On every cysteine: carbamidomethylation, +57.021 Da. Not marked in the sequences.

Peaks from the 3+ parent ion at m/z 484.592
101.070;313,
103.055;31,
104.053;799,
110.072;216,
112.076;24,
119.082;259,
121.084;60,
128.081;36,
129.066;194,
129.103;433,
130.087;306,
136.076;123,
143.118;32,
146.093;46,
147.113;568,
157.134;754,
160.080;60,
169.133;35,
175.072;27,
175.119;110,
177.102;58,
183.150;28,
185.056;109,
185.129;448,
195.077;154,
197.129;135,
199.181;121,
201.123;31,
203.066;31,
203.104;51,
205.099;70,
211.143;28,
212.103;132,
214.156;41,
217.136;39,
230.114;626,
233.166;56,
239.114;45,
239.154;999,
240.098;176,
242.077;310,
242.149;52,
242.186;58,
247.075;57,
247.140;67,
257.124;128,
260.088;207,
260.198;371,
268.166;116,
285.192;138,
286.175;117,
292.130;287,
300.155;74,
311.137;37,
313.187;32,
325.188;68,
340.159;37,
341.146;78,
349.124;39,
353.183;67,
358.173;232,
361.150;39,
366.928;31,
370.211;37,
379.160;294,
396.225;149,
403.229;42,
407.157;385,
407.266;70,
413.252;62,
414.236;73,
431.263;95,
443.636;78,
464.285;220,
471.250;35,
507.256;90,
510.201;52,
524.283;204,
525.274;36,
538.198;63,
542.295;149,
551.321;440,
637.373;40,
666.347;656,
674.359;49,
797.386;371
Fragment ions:
* 147.113 = y1
* 260.198 = y2
* 407.266 = y3
* 464.285 = y4
* 551.321 = y5
* 666.347 = y6
* 797.386 = y7
* 185.129 = b2
* 286.175 = b3
* 414.236 = b4
* 542.295 = b5
* 129.103 = y1-H2O
* 130.087 = y1-NH3
* 242.186 = y2-H2O
* 268.166 = b3-H2O
* 396.225 = b4-H2O
* 524.283 = b5-H2O
* 637.373 = b6-H2O
* 157.134 = a2
* 175.072 = int(DS-CO)
* 177.102 = int(GF-CO)
* 185.056 = int(DS-H2O)
* 203.066 = int(DS)
* 205.099 = int(GF)
* 212.103 = int(TQ-H2O)
* 214.156 = int(QL-CO)
* 230.114 = int(TQ)
* 242.077 = int(DSG-H2O)
* 242.149 = int(QL)
* 247.075 = int(MD)
* 257.124 = int(QQ)
* 260.088 = int(DSG)
* 292.130 = int(SGF)
* 358.173 = int(TQQ)
* 370.211 = int(QQL)
* 407.157 = int(DSGF)
* 101.070 = immonium Q
* 104.053 = immonium M
Peptide call: ALTQQLMDSGFIK
Chance of being right: 0.99
Chemical formula: C64H106N16O20S
Calculated monoisotopic mass: 1450.7490 Da
Cleavages seen: 11 of 12
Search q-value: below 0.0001
Protein match: Malate dehydrogenase (Oxaloacetate-decarboxylating) (HMPREF9195_00503, A0AA87NTG2)
Protein positions: 463-475
Precursor neutral mass: 1450.754 Da
Order taken from the database: A1-L2

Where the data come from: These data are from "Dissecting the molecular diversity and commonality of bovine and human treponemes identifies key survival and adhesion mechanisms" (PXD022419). Sample details: material: cell pellet. The protease here was trypsin. The peptides were measured on Q Exactive.